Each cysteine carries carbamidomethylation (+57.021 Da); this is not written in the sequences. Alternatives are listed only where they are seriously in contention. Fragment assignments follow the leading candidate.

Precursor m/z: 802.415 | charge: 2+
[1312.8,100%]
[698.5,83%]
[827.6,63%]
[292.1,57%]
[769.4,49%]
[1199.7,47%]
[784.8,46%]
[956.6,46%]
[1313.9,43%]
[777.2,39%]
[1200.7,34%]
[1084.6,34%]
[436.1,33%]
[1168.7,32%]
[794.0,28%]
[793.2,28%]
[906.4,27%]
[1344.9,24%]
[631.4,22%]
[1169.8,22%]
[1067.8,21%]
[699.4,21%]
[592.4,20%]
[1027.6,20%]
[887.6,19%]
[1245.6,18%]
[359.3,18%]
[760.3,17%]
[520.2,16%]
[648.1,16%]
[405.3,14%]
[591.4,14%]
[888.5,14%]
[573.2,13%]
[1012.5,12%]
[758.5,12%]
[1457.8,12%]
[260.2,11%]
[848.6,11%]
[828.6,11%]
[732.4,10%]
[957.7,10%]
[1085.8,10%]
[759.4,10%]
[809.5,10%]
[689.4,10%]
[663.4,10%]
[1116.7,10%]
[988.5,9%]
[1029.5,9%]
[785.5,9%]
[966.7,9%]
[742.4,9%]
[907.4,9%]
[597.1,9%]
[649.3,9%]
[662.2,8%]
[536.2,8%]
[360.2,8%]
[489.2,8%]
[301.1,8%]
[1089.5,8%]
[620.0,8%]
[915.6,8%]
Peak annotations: y2 (260.2); y3 (359.3); y6 (698.5); y7 (827.6); y8 (956.6); y9 (1084.6); y10 (1199.7); y11 (1312.8); b2 (292.1); b3 (405.3); b4 (520.2); b7 (906.4); b9 (1116.7); b10 (1245.6); b12 (1457.8); b5-NH3 (631.4); b6-NH3 (760.3); y6 iso1 (699.4); y7 iso1 (828.6); b7 iso1 (907.4); y8 iso1 (957.7); y9 iso1 (1085.8); y10 iso1 (1200.7); y11 iso1 (1313.9)
Best match: YQLDQEEPLEVLK - 99%
PTMs: none
Elemental formula: C72H114N16O25
Intensity explained: 53%
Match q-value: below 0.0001
Source protein: methylmalonyl-CoA mutase (H641_07687, U1GFN7)
Position in protein: 470-482
Order taken from the database: Y1-Q2, P8-L9

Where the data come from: Biological source: Cutibacterium granulosum DSM 20700. Proteins were proteolysed with trypsin. Fragmentation: CID; instrument: Orbitrap Fusion Lumos. The fragment scans are low resolution (about ±0.5 m/z).